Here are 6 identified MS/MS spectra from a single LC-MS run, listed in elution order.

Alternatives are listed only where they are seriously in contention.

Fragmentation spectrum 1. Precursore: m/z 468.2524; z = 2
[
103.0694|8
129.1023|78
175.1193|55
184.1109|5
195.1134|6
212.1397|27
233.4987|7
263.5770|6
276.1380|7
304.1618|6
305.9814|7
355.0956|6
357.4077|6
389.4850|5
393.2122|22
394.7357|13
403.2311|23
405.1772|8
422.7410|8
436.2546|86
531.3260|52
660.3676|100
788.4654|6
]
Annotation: y(1)+ = 175.12, y(2)+ = 304.16, y(3)+ = 403.23, y(4)+ = 531.33, y(5)+ = 660.37, y(6)+ = 788.47, y(6)++ = 394.74, b(2)+ = 276.14, b(3)+ = 405.18, b(2)-CH4SO+ = 212.14, precursor-CH4SO++ = 436.25
Putative peptide: M[+15.9949]KEKVER 99%
Chemical formula: C38H70N12O13S; Calculated mass: 934.4906 Da; Neutral mass: 934.490 Da

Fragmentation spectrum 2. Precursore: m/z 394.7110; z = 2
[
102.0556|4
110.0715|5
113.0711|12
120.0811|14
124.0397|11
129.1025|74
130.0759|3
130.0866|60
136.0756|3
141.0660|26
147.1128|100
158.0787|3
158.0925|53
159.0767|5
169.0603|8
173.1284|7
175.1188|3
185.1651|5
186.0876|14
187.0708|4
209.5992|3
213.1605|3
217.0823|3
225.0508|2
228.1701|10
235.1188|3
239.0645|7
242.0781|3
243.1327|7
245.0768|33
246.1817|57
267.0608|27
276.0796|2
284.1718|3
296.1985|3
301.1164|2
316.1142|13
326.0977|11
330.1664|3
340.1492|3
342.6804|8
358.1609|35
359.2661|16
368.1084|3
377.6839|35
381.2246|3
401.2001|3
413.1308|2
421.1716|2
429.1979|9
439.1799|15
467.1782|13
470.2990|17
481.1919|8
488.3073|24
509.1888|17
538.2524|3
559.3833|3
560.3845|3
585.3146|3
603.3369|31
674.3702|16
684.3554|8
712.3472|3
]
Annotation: y(1)+ = 147.11, y(2)+ = 246.18, y(3)+ = 359.27, y(4)+ = 488.31, y(5)+ = 603.34, y(6)+ = 674.37, b(2)+ = 186.09, b(3)+ = 301.12, y(1)-H2O+ = 129.10, y(1)-NH3+ = 130.09, y(2)-H2O+ = 228.17, y(4)-H2O+ = 470.30, b(2)-NH3+ = 169.06, b(4)-NH3+ = 413.13, a(2)+ = 158.09, internal-AD-CO = 159.08, internal-LV-CO = 185.17, internal-AD = 187.07, internal-LV = 213.16, internal-DE-CO = 217.08, internal-EL = 243.13, internal-DE = 245.08, internal-ADE = 316.11, internal-DEL-H2O = 340.15, internal-DEL = 358.16, internal-ADEL = 429.20, imm. E = 102.06
Putative peptide: NADELVK 99%
Chemical formula: C33H57N9O13; Calculated mass: 787.4076 Da; Neutral mass: 787.407 Da

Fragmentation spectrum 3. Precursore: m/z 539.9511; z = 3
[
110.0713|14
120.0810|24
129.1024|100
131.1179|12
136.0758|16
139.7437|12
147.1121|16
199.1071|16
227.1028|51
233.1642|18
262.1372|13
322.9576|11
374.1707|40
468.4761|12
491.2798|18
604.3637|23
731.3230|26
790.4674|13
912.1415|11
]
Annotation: y(1)+ = 147.11, y(2)+ = 262.14, y(4)+ = 491.28, y(5)+ = 604.36, y(7)+ = 790.47, b(2)+ = 227.10, b(3)+ = 374.17, b(6)+ = 731.32, y(1)-H2O+ = 129.10, a(2)+ = 199.11, imm. F = 120.08
Putative peptide: PEFLEDPSVLTKDK 99%
Chemical formula: C73H116N16O25; Calculated mass: 1616.8298 Da; Neutral mass: 1616.831 Da

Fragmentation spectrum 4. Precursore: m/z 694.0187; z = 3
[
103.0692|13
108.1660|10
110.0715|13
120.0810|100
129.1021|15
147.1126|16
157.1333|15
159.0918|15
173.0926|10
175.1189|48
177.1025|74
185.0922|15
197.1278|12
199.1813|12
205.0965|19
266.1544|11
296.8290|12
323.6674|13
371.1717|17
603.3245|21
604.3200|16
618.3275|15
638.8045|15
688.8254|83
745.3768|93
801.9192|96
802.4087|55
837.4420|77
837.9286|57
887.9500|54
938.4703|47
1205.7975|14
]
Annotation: y(1)+ = 175.12, y(4)++ = 266.15, y(5)++ = 323.67, y(11)++ = 688.83, y(12)++ = 745.38, y(13)++ = 801.92, y(14)++ = 837.44, y(15)++ = 887.95, y(16)++ = 938.47, b(2)+ = 205.10, a(2)+ = 177.10, internal-TA = 173.09, imm. F = 120.08, imm. W = 159.09
Putative peptide: GFTTAILTNTWLDDRAER 99%
Chemical formula: C91H142N26O30; Calculated mass: 2079.0385 Da; Neutral mass: 2079.034 Da

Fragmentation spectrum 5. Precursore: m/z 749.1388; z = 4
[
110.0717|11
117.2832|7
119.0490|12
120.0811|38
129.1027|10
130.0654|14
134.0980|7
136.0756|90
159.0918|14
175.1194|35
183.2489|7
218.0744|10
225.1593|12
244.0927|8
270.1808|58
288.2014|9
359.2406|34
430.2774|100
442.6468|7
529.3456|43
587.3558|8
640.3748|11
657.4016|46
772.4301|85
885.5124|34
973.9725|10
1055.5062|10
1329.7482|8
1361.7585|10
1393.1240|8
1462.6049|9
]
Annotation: y(1)+ = 175.12, y(2)+ = 288.20, y(3)+ = 359.24, y(4)+ = 430.28, y(5)+ = 529.35, y(6)+ = 657.40, y(7)+ = 772.43, y(8)+ = 885.51, b(3)+ = 270.18, b(6)+ = 587.36, y(6)-NH3+ = 640.37, internal-DQ = 244.09, imm. H = 110.07, imm. F = 120.08, imm. Y = 136.08, imm. W = 159.09
Putative peptide: LGVLGFFSTGDKHATGNWGYLDQVAALR 90%
Chemical formula: C137H205N37O39; Calculated mass: 2992.5195 Da; Neutral mass: 2992.526 Da

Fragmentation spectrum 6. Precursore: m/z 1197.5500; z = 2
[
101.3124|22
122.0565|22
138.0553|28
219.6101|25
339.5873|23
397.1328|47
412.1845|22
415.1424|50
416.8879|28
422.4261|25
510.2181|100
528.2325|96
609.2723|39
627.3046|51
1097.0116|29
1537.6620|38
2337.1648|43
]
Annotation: y(5)+ = 609.27, y(12)+ = 1537.66, b(4)+ = 415.14, b(5)+ = 528.23, b(6)+ = 627.30, b(4)-H2O+ = 397.13, b(5)-H2O+ = 510.22
Putative peptide: [-17.0265]-QTDSLVMVNFYNNYISC[+57.0215]TNK 90%
Chemical formula: C104H156N26O35S2; Calculated mass: 2393.0668 Da; Neutral mass: 2393.085 Da

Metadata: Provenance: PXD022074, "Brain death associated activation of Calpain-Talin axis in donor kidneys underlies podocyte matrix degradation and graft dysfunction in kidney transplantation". Sample from Homo sapiens. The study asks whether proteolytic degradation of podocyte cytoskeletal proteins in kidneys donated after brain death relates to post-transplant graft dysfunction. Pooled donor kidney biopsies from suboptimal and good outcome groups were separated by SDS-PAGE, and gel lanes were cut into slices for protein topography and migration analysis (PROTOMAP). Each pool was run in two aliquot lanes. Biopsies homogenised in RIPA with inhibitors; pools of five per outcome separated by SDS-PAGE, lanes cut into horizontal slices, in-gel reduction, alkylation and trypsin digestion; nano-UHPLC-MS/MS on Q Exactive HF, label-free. Sample details: run type: fraction series; material: kidney cortex biopsy, pooled; fraction: gel slice 12. The proteins underwent trypsin digestion. Tandem mass spectra were obtained on Q Exactive HF.